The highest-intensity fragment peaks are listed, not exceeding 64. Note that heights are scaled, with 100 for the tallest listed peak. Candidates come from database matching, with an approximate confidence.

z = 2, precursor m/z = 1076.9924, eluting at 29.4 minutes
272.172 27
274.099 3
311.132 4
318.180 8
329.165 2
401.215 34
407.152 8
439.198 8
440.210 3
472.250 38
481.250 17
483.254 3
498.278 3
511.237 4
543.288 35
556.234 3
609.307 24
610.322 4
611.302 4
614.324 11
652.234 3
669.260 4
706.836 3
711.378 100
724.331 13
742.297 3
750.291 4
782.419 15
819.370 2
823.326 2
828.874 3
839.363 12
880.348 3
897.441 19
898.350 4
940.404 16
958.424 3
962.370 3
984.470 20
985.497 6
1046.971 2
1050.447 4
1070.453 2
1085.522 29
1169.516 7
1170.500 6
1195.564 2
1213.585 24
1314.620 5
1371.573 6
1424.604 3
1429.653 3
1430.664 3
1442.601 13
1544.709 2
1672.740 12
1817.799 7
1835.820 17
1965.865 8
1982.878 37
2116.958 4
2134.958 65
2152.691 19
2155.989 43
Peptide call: AVFYQDDTQTSDAPAAAEPR, probability 99%
Modified residues: none; Molecular formula: C92H137N25O35; Error: -0.3 ppm; Bond coverage: 17 of 19
Peak annotations:
| m/z | ion |
|---|---|
| 272.172 | y2 |
| 318.180 | b3 |
| 401.215 | y3 |
| 439.198 | FYQ internal |
| 472.250 | y4 |
| 481.250 | b4 |
| 543.288 | y5 |
| 609.307 | b5 |
| 614.324 | y6 |
| 711.378 | y7 |
| 724.331 | b6 |
| 782.419 | y8 |
| 839.363 | b7 |
| 897.441 | y9 |
| 940.404 | b8 |
| 984.470 | y10 |
| 1050.447 | b9-H2O |
| 1085.522 | y11 |
| 1169.516 | b10 |
| 1195.564 | y12-H2O |
| 1213.585 | y12 |
| 1314.620 | y13 |
| 1371.573 | b12 |
| 1424.604 | b13-H2O |
| 1429.653 | y14 |
| 1430.664 | y14 13C |
| 1442.601 | b13 |
| 1544.709 | y15 |
| 1672.740 | y16 |
| 1817.799 | y17-H2O |
| 1835.820 | y17 |
| 1965.865 | y18-NH3 |
| 1982.878 | y18 |

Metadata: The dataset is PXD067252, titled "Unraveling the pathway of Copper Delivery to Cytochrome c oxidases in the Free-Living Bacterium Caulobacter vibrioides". Sample organism: Caulobacter vibrioides NA1000. The sample: strain: NA1000; material: whole cells. Proteins were cut into peptides with trypsin. Instrument of acquisition: timsTOF Pro.